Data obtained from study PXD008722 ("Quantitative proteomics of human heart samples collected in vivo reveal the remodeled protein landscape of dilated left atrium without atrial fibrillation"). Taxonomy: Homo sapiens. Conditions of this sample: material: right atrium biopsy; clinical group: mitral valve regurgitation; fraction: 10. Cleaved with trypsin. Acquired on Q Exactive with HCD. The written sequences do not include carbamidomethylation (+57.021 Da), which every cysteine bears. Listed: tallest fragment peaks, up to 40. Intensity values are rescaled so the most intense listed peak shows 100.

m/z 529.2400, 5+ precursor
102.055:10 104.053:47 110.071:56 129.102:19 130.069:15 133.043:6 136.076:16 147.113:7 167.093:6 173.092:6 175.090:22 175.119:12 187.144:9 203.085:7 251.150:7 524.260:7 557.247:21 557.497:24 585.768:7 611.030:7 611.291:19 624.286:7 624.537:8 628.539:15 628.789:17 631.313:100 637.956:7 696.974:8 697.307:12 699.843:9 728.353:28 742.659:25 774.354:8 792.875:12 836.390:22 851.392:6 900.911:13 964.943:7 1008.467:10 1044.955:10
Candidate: MATLHCQESEGHPRPHYSWYR 0.99
Modified residues: only the fixed ones; Calculated mass: 2641.1703 Da; Bond coverage: 15 of 20; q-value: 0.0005; From protein: Junctional adhesion molecule C (JAM3, Q9BX67); Organism: Homo sapiens; Order taken from the database: M1-A2, T3-L4, P13-R14, P15-H16, W19-Y20
Explained peaks: 175.119 is y1, 524.260 is y3, 611.291 is y4, 774.354 is y5, 1008.467 is y7, 631.313 is y9 2+, 699.843 is y10 2+, 728.353 is y11 2+, 792.875 is y12 2+, 836.390 is y13 2+, 900.911 is y14 2+, 964.943 is y15 2+, 1044.955 is y16 2+, 696.974 is y16 3+, 742.659 is y17 3+, 203.085 is b2, 175.090 is a2, 173.092 is int. AT, 251.150 is int. LH, 102.055 is imm(E), 104.053 is imm(M), 110.071 is imm(H), 133.043 is imm(C(cam)), 136.076 is imm(Y), 697.307 is y16 3+ M+1